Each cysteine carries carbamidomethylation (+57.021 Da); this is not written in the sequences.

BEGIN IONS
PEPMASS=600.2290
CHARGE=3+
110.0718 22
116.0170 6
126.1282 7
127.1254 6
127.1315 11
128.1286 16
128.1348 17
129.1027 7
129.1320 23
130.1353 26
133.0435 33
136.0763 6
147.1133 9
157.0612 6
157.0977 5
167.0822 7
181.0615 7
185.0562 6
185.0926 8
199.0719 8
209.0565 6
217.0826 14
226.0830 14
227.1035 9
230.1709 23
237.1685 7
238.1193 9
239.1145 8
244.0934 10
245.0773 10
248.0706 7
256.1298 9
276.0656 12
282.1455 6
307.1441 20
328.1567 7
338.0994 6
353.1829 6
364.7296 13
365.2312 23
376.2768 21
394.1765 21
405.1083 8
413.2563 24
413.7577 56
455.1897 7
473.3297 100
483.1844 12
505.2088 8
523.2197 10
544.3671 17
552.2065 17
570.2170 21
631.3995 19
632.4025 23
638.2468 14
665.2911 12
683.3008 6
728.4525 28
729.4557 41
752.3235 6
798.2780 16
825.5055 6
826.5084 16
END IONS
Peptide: N[Deamidated]ETHSICSACDESCK (near certain)
Chemical formula: C67H107N21O31S3; Theoretical neutral mass: 1797.6604 Da; Precursor mass error: +2.6 ppm; Protein's organism: Mus musculus; Order not shown by the fragments: N1-E2, T3-H4, C7-A9
Peak labels: 147.1133 (y1) | 307.1441 (y2) | 394.1765 (y3) | 523.2197 (y4) | 638.2468 (y5) | 798.2780 (y6) | 245.0773 (b2) | 483.1844 (b4) | 570.2170 (b5) | 683.3008 (b6) | 129.1027 (y1-H2O) | 505.2088 (y4-H2O) | 552.2065 (b5-H2O) | 665.2911 (b6-H2O) | 217.0826 (a2) | 455.1897 (a4) | 405.1083 (CDE internal) | 110.0718 (imm(H)) | 133.0435 (imm(C(cam)))

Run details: Sampled organism(s): Mus musculus. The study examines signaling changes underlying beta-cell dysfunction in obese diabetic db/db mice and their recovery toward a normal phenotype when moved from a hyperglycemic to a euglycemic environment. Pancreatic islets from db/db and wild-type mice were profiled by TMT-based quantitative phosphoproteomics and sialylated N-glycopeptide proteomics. Sample conditions: strain: C57BL/6J; material: pancreatic islets.